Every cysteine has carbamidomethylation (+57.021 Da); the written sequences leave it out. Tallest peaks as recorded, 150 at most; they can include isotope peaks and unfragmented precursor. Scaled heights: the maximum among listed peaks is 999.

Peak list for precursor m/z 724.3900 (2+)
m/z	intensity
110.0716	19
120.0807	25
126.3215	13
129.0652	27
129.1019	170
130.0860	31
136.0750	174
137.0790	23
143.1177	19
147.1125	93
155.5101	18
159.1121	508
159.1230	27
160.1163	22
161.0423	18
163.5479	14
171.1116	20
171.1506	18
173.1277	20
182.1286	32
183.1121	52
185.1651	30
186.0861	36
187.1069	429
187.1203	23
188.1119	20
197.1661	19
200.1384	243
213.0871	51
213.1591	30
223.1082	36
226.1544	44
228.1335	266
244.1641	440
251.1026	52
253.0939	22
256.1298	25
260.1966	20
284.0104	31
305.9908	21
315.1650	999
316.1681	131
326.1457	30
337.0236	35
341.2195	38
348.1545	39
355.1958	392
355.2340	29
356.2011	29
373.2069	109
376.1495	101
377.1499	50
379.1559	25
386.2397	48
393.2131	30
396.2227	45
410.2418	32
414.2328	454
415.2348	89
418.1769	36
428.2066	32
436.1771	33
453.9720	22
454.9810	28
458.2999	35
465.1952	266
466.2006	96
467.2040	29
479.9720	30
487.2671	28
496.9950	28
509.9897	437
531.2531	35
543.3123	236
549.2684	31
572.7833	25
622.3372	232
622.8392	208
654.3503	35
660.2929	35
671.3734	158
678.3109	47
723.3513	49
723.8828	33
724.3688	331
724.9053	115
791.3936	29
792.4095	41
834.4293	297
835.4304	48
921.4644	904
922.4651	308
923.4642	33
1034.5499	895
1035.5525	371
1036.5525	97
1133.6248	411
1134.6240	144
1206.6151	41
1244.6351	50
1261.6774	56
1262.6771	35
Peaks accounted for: y1-18 129.1019, y1-17 130.0860, imm Y 136.0750, imm Y+i 137.0790, GI-28 internal 143.1177, y1 147.1125, a2 159.1121, a2+i 160.1163, GI internal 171.1116, VI-28 internal 185.1651, QG internal 186.0861, b2 187.1069, b2+i 188.1119, VQ-28 internal 200.1384, VI internal 213.1591, SY-28 internal 223.1082, y2-18 226.1544, VQ internal 228.1335, y2 244.1641, SY internal 251.1026, b3 315.1650, b3+i 316.1681, QVI internal 341.2195, y3-18 355.1958, y3-18+i 356.2011, y3 373.2069, a4 386.2397, b4-18 396.2227, b4 414.2328, b4+i 415.2348, y5 543.3123, y11-18^2 622.3372, y11-18^2+i 622.8392, y6-17 654.3503, y6 671.3734, y7 834.4293, y7+i 835.4304, y8 921.4644, y8+i 922.4651, y8+2i 923.4642, y9 1034.5499, y9+i 1035.5525, y9+2i 1036.5525, y10 1133.6248, y10+i 1134.6240, y11-17 1244.6351, y11 1261.6774, y11+i 1262.6771
Putative peptide: SVQVISYQGIEPK (prob. 99%)
PTMs: none | Protein match: GA-binding protein alpha chain (GABPA, Q06546) | Species: Homo sapiens

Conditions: Sample source (organism): Homo sapiens. The method of fragmentation was HCD.